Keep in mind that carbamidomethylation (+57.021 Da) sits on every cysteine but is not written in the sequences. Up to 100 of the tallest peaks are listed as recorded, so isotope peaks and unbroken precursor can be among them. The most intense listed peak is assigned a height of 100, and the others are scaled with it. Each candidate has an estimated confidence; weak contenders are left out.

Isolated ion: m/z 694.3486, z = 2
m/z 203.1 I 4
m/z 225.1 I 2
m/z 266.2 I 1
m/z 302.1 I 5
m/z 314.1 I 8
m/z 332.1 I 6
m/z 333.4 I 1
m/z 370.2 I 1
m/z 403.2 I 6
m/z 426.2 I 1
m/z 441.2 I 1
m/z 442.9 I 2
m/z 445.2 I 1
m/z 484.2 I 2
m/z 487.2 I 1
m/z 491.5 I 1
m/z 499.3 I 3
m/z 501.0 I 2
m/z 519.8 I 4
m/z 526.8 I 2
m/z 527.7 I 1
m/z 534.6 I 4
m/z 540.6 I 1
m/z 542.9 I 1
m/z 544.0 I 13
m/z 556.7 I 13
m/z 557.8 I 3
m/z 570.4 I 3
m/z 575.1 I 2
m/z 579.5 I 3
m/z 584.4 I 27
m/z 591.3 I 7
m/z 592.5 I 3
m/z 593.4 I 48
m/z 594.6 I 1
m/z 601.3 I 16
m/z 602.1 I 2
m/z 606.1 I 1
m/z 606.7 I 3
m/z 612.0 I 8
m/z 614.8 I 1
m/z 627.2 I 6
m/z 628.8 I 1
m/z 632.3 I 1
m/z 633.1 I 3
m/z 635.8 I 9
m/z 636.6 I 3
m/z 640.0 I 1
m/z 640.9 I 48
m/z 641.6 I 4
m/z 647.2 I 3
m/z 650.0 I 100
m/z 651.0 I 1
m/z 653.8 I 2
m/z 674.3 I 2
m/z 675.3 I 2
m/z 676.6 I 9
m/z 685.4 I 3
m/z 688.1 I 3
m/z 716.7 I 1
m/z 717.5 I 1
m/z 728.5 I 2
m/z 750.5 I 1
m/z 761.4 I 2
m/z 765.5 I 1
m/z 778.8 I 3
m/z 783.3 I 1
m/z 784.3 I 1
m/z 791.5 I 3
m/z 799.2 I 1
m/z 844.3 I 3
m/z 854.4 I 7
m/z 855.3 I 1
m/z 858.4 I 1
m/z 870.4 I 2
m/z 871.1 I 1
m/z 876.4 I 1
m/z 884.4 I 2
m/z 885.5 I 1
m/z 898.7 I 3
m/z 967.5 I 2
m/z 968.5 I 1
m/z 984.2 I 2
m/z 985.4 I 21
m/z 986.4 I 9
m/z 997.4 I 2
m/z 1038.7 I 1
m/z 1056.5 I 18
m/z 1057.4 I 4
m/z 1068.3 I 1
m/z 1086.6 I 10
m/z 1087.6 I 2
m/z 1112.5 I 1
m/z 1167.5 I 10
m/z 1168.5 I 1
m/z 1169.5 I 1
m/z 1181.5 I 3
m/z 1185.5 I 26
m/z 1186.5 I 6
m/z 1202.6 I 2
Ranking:
1. SVDPLDRAMAELA (confidence 0.99)
Elemental formula: C58H98N16O21S; Neutral mass: 1386.683 Da; Cleavage: one end was not made by the enzyme
Interpreted peaks: 203.1 [y2]; 302.1 [b3]; 314.1 [y3-H2O]; 332.1 [y3]; 403.2 [y4]; 544.0 [y10²⁺]; 584.4 [b11-H2O²⁺]; 593.4 [b11²⁺]; 601.3 [y11²⁺]; 627.2 [b6]; 640.9 [b12-H2O²⁺]; 650.0 [b12²⁺]; 685.4 [precursor-H2O²⁺]; 761.4 [y7]; 854.4 [b8]; 855.3 [b8 M+1]; 967.5 [b9-H2O]; 985.4 [b9]; 986.4 [b9 M+1]; 1056.5 [b10]; 1057.4 [b10 M+1]; 1086.6 [y10]; 1087.6 [y10 M+1]; 1167.5 [b11-H2O]; 1185.5 [b11]; 1186.5 [b11 M+1]

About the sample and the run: The sample derives from Homo sapiens. Sample conditions: method: Orbitrap Fusion Lumos, chymotrypsin digest, CID. Digestion was done with chymotrypsin. For these spectra the fragmentation method was CID. Fragments were measured at unit resolution, so match them within 0.5 m/z.